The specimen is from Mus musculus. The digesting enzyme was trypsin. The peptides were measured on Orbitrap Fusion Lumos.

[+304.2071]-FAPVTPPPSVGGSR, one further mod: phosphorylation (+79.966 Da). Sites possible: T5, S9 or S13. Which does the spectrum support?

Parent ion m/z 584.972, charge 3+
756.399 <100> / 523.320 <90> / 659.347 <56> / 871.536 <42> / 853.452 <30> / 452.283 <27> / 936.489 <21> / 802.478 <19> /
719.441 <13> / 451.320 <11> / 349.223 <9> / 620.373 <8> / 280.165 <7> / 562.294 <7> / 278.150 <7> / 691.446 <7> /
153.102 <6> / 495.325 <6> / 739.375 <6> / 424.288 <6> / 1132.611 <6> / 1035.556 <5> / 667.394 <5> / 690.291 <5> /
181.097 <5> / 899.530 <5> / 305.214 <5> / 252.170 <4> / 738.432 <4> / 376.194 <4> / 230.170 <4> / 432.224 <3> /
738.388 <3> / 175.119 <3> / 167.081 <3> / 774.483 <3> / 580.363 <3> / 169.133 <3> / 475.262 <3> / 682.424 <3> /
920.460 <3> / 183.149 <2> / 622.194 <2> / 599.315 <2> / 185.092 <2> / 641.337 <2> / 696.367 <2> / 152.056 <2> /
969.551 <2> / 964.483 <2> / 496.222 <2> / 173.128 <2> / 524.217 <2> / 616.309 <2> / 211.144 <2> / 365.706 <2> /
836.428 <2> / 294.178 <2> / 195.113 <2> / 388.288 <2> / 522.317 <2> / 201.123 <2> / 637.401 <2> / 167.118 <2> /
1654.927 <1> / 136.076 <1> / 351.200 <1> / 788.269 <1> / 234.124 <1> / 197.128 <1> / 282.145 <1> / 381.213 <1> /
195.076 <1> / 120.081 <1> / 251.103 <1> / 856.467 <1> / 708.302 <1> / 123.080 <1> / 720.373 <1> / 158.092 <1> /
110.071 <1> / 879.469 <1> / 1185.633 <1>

Supporting ion data: y7 at 659.347, y8 at 756.399 and y9 at 853.452. Fit: T5, not S9. There is a fit between y7 at 659.347, y8 at 756.399 and y9 at 853.452 and T5, and none between y7 at 659.347, y8 at 756.399 and y9 at 853.452 and S13. With the modification at T5, the peptide reads [+304.2071]-FAPVT[+79.9663]PPPSVGGSR.

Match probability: 99%
Interpreted peaks:
756.399  y8
523.320  b2
659.347  y7
853.452  y9
452.283  b1
936.489  y10-H3PO4
802.478  b5-H3PO4
719.441  b4
620.373  b3
562.294  y6
691.446  a4
495.325  a2
739.375  y8-NH3
424.288  a1
1132.611  y12-H3PO4
1035.556  y11-H3PO4
899.530  b6-H3PO4
305.214  cleaved tag
376.194  y4
738.388  y8-H2O
175.119  y1
167.081  int(PS-H2O)
169.133  int(PV-CO)
475.262  y5
185.092  int(PS)
641.337  y7-H2O
836.428  y9-NH3
195.113  int(PP)
167.118  int(PP-CO)
197.128  int(PV)
282.145  int(PPS)
381.213  int(PPSV)
120.081  immonium F
158.092  y1-NH3